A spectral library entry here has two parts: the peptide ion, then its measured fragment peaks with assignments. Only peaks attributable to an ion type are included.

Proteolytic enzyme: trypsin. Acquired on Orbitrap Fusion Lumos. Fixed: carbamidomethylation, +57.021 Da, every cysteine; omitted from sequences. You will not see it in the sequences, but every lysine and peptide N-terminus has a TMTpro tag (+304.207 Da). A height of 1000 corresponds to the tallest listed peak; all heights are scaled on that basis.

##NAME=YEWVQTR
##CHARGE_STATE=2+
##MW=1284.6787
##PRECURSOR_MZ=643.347
mz         abundance  label
783.3989   1000       b3
597.3198   956        b2
689.3723   895        y5
882.4656   612        b4
468.2787   301        b1
305.2144   279        tag ion
818.4130   269        y6
387.1989   267        y3-NH3
1010.5185  211        b5
404.2254   199        y3
503.2915   169        y4
755.4056   161        a3
276.1661   159        y2
440.2801   129        a1
634.3427   126        precursor-H2O 2+
Assignment confidence: 99%

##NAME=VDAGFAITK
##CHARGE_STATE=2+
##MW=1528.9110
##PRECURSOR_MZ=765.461
mz         abundance  label
552.3652   1000       y2
865.4702   959        b6
519.3079   868        b2
978.5534   722        b7
451.3182   716        y1
404.2812   651        b1
794.4340   569        b5
1011.6112  502        y7
736.4844   458        y4
665.4492   451        y3
305.2130   440        tag ion
1126.6368  389        y8
940.5740   362        y6
647.3663   338        b4
376.2861   326        a1
590.3412   263        b3
1079.6071  176        b8
883.5529   138        y5
756.4530   125        precursor-H2O 2+
1061.5874  110        b8-H2O
950.5617   89         a7
837.4747   85         a6
Assignment confidence: 99%

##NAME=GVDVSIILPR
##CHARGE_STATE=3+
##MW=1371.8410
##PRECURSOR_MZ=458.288
mz         abundance  label
576.3306   1000       b3
498.3396   729        y4
698.4538   333        y6
385.2555   313        y3
744.4191   275        b5-H2O
762.4305   230        b5
461.3047   223        b2
611.4233   221        y5
272.1713   202        y2
255.1445   174        y2-NH3
675.3955   159        b4
175.1184   118        y1
305.2144   98         tag ion
362.2353   94         b1
173.1283   90         internal SI-CO
452.2843   60         precursor-H2O 3+
368.2281   55         y3-NH3
201.1234   48         internal SI
314.2065   47         internal SII
227.1755   46         internal II
433.3084   43         a2
680.4433   37         y6-H2O
647.4039   34         a4
Assignment confidence: 99%

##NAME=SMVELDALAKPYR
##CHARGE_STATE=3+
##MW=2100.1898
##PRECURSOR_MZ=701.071
mz         abundance  label
561.8494   1000       y7 2+
867.5493   725        y4
979.5090   439        b6
305.2141   408        tag ion
751.3942   393        b4
622.3550   390        b3
1237.7268  333        y8
435.2343   309        y3
1479.8525  269        y10
Assignment confidence: 99%

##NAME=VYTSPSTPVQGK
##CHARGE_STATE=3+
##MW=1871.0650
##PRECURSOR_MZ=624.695
mz         abundance  label
508.3406   1000       y2
755.4247   743        b4
636.3991   710        y3
404.2822   379        b1
668.3925   339        b3
737.4136   323        b4-H2O
567.3449   320        b2
832.5199   311        y5
619.3721   304        y3-NH3
451.3196   299        y1
305.2141   183        tag ion
416.7635   177        y5 2+
735.4666   166        y4
325.1864   147        internal PVQ
939.5101   131        b6
1040.5540  114        b7
921.4993   111        b6-H2O
1022.5504  110        b7-H2O
650.3823   101        b3-H2O
727.4291   91         a4
376.2876   88         a1
318.7025   86         y3 2+
618.3867   76         y3-H2O
1012.5634  52         a7
Assignment confidence: 99%